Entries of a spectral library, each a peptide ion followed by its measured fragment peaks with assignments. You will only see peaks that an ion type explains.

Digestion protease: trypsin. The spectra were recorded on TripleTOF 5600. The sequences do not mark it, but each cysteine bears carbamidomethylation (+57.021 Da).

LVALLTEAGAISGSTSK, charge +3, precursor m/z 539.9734
• <566.27, 100> "y(6)"
• <479.25, 44> "y(5)"
• <679.36, 41> "y(7)"
• <185.17, 27> "a(2)"
• <807.42, 27> "y(9)"
• <213.16, 22> "b(2)"
• <234.15, 21> "y(2)"
• <284.20, 19> "b(3)"
• <878.44, 14> "y(10)"
• <868.51, 12> "b(9)"
• <939.54, 10> "b(10)"
• <750.39, 10> "y(8)"
• <397.28, 9> "b(4)"
• <740.47, 9> "b(7)"
• <722.44, 9> "b(7)-18"
• <216.13, 7> "y(2)-18"
• <422.23, 6> "y(4)"
• <921.53, 4> "b(10)-18"
• <1108.53, 4> "y(12)"
Reliability: high

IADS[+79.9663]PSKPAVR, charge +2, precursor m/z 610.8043
• <1220.61, 100> "precursor"
• <442.28, 34> "y(4)"
• <562.32, 21> "precursor-98(2+) 13C"
• <754.46, 17> "y(7)"
• <561.82, 15> "precursor-98(2+)"
• <938.51, 14> "y(9)-98"
• <657.40, 6> "y(6)"
• <570.38, 6> "y(5)"
• <425.25, 4> "y(4)-17"
• <369.18, 4> "b(4)-98"
• <157.14, 4> "a(2)"
• <377.73, 3> "y(7)(2+)"
• <257.16, 2> "y(2)-17"
• <737.43, 2> "y(7)-17"
• <681.34, 2> "b(7)-98"
• <1009.53, 1> "y(10)-98"
Reliability: high